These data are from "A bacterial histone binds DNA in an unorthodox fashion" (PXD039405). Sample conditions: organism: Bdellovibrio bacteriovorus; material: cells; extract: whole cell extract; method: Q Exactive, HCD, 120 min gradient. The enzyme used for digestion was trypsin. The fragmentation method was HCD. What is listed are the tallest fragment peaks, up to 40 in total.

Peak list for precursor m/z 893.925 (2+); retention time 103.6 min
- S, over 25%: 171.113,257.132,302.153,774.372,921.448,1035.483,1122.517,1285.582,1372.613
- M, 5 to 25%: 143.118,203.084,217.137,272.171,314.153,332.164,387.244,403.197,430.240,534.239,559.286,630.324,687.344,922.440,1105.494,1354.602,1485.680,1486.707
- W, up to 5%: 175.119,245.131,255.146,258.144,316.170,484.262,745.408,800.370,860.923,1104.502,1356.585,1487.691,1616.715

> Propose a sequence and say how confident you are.
1. VAMLSYSNFSGAEGTPR (99%)

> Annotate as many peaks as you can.
a2+ 143.118, b2+ 171.113, y1+ 175.119, int. AM 203.084, int. ML-CO 217.137, int. ML 245.131, y2-NH3+ 255.146, y2+ 272.171, b3+ 302.153, int. MLS-H2O 314.153, int. AML 316.170, int. MLS 332.164, y4+ 430.240, b5-H2O+ 484.262, y5+ 559.286, y6+ 630.324, y7+ 687.344, y8+ 774.372, y9+ 921.448, y10+ 1035.483, y11-H2O+ 1104.502, y11-NH3+ 1105.494, y11+ 1122.517, y12+ 1285.582, y13-H2O+ 1354.602, y13+ 1372.613, y14+ 1485.680

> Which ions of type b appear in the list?
b2 and b3.

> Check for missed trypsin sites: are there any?
Zero.